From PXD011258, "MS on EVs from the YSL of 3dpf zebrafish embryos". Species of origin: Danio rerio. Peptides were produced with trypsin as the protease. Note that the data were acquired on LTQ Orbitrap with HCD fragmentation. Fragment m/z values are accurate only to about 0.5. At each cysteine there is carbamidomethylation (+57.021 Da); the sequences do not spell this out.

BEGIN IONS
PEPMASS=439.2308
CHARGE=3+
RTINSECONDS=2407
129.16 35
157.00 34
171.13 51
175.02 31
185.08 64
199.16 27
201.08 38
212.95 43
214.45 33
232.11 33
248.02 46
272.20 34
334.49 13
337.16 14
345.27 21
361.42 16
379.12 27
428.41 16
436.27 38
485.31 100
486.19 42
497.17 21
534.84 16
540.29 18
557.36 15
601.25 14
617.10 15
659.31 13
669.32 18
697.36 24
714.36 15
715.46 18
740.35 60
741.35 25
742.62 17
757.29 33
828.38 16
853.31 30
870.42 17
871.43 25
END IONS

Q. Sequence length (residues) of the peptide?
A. 11 residues in total.

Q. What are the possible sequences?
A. SCVVIAEERPR - 0.99

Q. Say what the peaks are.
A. 175.02 -> y(1), 272.20 -> y(2), 428.41 -> y(3), 557.36 -> y(4), 757.29 -> y(6), 379.12 -> y(6)^2+, 870.42 -> y(7), 485.31 -> y(8)^2+, 534.84 -> y(9)^2+, 248.02 -> b(2), 157.00 -> y(1)-H2O, 540.29 -> y(4)-NH3, 669.32 -> y(5)-NH3